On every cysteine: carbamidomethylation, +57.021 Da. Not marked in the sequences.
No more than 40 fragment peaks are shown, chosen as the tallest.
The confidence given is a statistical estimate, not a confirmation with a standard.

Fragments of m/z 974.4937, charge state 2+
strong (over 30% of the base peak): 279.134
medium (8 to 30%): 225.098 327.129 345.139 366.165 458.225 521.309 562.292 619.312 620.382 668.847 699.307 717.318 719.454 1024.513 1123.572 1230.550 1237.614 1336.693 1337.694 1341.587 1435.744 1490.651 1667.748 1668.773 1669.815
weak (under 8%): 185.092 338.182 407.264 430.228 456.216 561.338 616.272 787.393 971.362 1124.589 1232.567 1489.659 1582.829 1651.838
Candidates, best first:
* SHIDYTPPLVNVVFSPY | high
Modified residues: none
Formula: C93H134N20O26
Precursor mass error: -2.5 ppm
Share of listed intensity explained: 66%
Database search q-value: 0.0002
Measured neutral mass: 1946.973 Da
Labelled peaks: {"279.134": "y2", "366.165": "y3", "225.098": "b2", "338.182": "b3", "616.272": "b5", "717.318": "b6", "456.216": "b8^2+", "1024.513": "b9", "1123.572": "b10", "562.292": "b10^2+", "1237.614": "b11", "619.312": "b11^2+", "1336.693": "b12", "668.847": "b12^2+", "1435.744": "b13", "1582.829": "b14", "699.307": "b6-H2O", "1651.838": "b15-H2O", "185.092": "internal SP", "407.264": "internal PPLV", "521.309": "internal PPLVN", "1337.694": "b12 isotope"}

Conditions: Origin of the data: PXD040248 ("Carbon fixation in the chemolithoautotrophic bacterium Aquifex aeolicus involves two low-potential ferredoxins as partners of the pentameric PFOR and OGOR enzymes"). Species sampled: Aquifex aeolicus. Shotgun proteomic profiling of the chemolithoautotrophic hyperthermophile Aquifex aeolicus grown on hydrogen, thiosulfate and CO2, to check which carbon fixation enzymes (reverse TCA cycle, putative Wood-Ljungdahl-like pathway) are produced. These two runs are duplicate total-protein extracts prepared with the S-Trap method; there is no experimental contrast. Experimental condition: strain: VF5; material: cells; medium: SME mineral medium with thiosulfate under H2/CO2; time: late exponential phase; extract: total protein extract (5% SDS), S-Trap digestion. Digestion enzyme: trypsin. Peptides were fragmented with HCD and the spectra were recorded on Q Exactive.